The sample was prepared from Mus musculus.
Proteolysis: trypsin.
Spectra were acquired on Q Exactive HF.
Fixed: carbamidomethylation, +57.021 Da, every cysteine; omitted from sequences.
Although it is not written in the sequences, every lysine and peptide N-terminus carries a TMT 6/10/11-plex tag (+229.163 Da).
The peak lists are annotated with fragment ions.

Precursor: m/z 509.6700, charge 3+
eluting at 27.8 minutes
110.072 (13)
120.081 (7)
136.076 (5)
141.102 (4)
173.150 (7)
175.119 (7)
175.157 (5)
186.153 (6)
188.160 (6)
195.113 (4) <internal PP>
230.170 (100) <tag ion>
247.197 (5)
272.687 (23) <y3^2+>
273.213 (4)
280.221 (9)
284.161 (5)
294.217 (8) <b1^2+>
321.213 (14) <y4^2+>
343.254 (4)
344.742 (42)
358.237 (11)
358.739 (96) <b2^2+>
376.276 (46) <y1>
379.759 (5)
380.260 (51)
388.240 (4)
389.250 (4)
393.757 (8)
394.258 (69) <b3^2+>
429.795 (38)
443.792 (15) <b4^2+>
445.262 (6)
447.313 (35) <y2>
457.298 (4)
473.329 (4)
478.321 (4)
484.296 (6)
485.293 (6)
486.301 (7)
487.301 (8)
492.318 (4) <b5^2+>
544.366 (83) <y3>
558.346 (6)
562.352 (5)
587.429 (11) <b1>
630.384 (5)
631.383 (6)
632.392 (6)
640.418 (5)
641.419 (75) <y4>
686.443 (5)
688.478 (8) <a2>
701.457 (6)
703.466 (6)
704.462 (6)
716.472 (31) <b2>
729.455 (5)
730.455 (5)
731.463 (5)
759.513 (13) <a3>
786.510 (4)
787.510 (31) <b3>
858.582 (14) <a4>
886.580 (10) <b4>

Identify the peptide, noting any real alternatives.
{"KEAVPPAK": "99%"}

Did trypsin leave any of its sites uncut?
Yes: after K1 (1 in all).

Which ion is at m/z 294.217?
The ion b1^2+ gives the peak at m/z 294.217; it corresponds to the first residue (K), charge 2+.

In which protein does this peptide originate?
Titin (Ttn, A2ASS6), residues 11269 to 11276.

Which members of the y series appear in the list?
y1, y2, y3 and y4.